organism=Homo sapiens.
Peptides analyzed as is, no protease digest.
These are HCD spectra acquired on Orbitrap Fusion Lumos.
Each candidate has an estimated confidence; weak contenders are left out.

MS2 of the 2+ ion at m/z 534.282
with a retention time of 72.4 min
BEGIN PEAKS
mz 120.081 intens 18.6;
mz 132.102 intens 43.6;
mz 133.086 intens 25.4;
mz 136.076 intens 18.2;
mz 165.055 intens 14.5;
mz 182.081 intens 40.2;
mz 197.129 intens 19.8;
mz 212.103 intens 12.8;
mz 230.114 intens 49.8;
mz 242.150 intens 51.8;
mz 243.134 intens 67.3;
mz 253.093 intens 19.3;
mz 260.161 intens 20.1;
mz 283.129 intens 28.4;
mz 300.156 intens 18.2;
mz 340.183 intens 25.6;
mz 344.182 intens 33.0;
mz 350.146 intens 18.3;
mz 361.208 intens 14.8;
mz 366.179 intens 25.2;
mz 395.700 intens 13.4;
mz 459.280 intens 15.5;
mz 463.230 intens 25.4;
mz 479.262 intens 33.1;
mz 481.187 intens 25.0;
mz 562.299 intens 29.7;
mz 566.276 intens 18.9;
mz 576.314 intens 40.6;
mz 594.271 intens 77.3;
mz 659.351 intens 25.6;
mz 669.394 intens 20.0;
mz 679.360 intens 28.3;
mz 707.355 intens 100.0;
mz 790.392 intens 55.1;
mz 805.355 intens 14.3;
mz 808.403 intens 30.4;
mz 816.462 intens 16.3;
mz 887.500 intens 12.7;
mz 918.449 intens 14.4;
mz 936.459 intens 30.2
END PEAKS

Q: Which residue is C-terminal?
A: Leucine or isoleucine (L/I).

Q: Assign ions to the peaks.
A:
132.102: y1
260.161: y2
361.208: y3
481.187: b4
594.271: b5
707.355: b6
808.403: b7
936.459: b8
242.150: y2-18
243.134: y2-17
344.182: y3-17
790.392: b7-18
395.700: b7-18^2
918.449: b8-18
566.276: a5
679.360: a6
212.103: internal TQ-18
230.114: internal TQ
253.093: internal HD
350.146: internal PHD
366.179: internal HDL
463.230: internal PHDL
479.262: internal HDLI
576.314: internal PHDLI

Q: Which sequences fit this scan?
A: MPHDLITQL 99%

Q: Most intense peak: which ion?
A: Peak m/z 707.355 -> b6: the first 6 residues (MPHDLI), charge 1+.

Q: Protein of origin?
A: Gamma-tubulin complex component 2 (TUBGCP2, Q9BSJ2), residues 578 to 586.

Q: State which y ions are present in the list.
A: y1, y2 and y3.